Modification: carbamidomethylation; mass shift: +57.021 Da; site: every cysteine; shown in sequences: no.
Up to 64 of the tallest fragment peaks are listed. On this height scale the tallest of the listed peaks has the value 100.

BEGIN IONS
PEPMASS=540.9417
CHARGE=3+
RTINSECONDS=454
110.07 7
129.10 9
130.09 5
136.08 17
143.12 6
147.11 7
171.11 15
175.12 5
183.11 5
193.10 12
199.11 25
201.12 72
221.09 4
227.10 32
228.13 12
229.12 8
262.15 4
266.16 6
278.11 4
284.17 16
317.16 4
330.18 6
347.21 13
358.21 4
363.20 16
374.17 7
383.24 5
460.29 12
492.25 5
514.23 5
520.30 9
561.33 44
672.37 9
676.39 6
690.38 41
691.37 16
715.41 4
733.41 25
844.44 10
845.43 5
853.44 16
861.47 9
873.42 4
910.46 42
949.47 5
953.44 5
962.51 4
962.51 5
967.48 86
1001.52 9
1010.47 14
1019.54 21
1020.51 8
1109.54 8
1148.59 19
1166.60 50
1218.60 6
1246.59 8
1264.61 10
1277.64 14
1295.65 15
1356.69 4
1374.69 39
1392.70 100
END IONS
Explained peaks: y1 +K (147.11); y2 +H (284.17); y3 +V (383.24); y4 +H (520.30); y6 +GV (676.39); y7 +G (733.41); y8 +Q (861.47); y9 +T (962.51); y10 +G (1019.54); y11 +F (1166.60); y12 +E (1295.65); y13 +P (1392.70); b2 +DL (229.12); y1-H2O (129.10); y1-NH3 (130.09); y2-H2O (266.16); y8-NH3 (844.44); y10-H2O (1001.52); y11-H2O (1148.59); y12-H2O (1277.64); y13-H2O (1374.69); a2 (201.12); int(PE-CO) (199.11); int(PE) (227.10); int(PEF) (374.17); H immonium (110.07)
Candidate: DLPEFGTQGGVHVHK - confident
PTMs: none
Theoretical neutral mass: 1619.8056 Da
Intensity explained: 52%
Bonds covered: 12 of 14
Neutral mass: 1619.803 Da
Residues the ladder does not order: D1-L2, G10-V11

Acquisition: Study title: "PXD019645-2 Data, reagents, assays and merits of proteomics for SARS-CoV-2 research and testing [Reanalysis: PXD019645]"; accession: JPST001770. Proteins were proteolysed with trypsin. The measurements were made on Orbitrap Fusion Lumos.